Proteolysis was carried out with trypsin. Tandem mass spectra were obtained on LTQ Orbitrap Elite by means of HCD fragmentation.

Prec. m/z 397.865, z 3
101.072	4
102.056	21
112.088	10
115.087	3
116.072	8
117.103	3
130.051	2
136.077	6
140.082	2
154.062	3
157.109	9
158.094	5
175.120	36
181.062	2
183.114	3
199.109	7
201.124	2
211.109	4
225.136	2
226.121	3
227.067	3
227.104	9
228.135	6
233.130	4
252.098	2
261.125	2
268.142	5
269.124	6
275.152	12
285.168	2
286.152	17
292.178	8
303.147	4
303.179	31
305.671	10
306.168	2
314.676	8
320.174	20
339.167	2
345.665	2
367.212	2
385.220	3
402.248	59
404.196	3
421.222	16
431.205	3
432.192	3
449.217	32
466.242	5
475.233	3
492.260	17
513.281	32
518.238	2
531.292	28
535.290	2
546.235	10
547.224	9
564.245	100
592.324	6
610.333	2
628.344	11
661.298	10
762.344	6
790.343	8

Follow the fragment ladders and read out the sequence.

The precursor at m/z 397.865, charge 3+, has a neutral mass of 1190.573 Da.

y series, read from the C-terminus, beginning at water plus a proton (19.018):
y1 175.120: +156.102 = R
y2 303.179: +128.059 = Q
y3 402.248: +99.069 = V
y4 531.292: +129.044 = E
y5 628.344: +97.052 = P
From the last y ion to the whole peptide (MH+): 563.24 = a gap of unknown composition

b series, read from the N-terminus, beginning at a proton (1.007):
b2 320.174: +319.167 = tentatively R + Y, order unknown
b3 449.217: +129.043 = E
b4 564.245: +115.028 = D
b5 661.298: +97.053 = P
b6 790.343: +129.045 = E
From the final b ion to the whole peptide (MH+ minus water): 383.23 = a gap of unknown composition

That gives [319.167]EDPEVQR; these steps do not settle the rest.

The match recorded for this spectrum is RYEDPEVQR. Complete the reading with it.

319.167: RY, 319.164 by calculation
The whole peptide comes to 1190.568 Da, against 1190.573 measured.

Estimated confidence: confident
Annotation:
imm(Q)	101.072
imm(E)	102.056
imm(R-NH3)	112.088
imm(Y)	136.077
y1-H2O	157.109
y1-NH3	158.094
y1	175.120
internal-PE-CO	199.109
internal-PE	227.104
internal-VQ	228.135
y2-H2O	285.168
y2-NH3	286.152
a2	292.178
b2-NH3	303.147
y2	303.179
y5-H2O^2+	305.671
y5^2+	314.676
b2	320.174
y3-NH3	385.220
y3	402.248
a3	421.222
b3-H2O	431.205
b3-NH3	432.192
b3	449.217
y4-H2O	513.281
y4	531.292
b4-H2O	546.235
b4	564.245
y5-H2O	610.333
y5	628.344
b5	661.298
a6	762.344
b6	790.343